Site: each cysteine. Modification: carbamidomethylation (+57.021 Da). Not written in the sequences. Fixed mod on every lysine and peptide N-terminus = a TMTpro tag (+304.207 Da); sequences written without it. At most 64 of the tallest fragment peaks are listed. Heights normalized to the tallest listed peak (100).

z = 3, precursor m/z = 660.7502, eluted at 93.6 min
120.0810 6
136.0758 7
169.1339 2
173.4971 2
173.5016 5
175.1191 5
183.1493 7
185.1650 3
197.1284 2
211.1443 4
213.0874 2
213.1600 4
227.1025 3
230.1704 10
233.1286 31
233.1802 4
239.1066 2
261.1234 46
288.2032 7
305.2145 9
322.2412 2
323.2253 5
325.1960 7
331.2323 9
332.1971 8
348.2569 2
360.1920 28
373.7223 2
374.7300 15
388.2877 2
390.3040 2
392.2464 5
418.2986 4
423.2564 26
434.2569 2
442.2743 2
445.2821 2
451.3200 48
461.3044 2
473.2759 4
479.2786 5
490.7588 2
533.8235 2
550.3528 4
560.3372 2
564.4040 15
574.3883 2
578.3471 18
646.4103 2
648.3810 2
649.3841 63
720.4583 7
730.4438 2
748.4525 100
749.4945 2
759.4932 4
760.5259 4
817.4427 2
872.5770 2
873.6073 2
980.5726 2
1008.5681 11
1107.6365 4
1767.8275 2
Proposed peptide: SSVAVPYVIVPLK
Estimated confidence: confident
Not ruled out: none
Chemical formula: C82[13C]14H160N16[15N]4O23
Theoretical neutral mass: 1979.2316 Da
Precursor mass error: -1.4 ppm
Intensity explained: 75%
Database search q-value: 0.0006
Peak identities: {"y1": 451.3200, "y2": 564.4040, "y3^2": 331.2323, "y4": 760.5259, "y5": 873.6073, "b1": 392.2464, "b2": 479.2786, "b3": 578.3471, "b4": 649.3841, "b5": 748.4525, "b7": 1008.5681, "b8": 1107.6365, "b3-H2O": 560.3372, "b5-H2O": 730.4438, "a3": 550.3528, "a5": 720.4583, "a7": 980.5726, "VP-CO internal": 169.1339, "PL-CO internal": 183.1493, "VI-CO internal": 185.1650, "VP internal": 197.1284, "PL internal": 211.1443, "VI internal": 213.1600, "PY-CO internal": 233.1286, "PY internal": 261.1234, "VPY internal": 360.1920, "PYVI internal": 473.2759, "Y immonium": 136.0758, "cleaved tag": 305.2145}

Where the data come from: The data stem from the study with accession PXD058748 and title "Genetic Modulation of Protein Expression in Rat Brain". Species sampled: Rattus norvegicus. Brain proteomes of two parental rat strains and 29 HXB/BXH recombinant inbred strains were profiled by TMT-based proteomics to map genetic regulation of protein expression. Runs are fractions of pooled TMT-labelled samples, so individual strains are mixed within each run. Sample details: material: whole brain. Protein digestion was performed with trypsin. Spectra were recorded on Orbitrap Fusion using HCD fragmentation.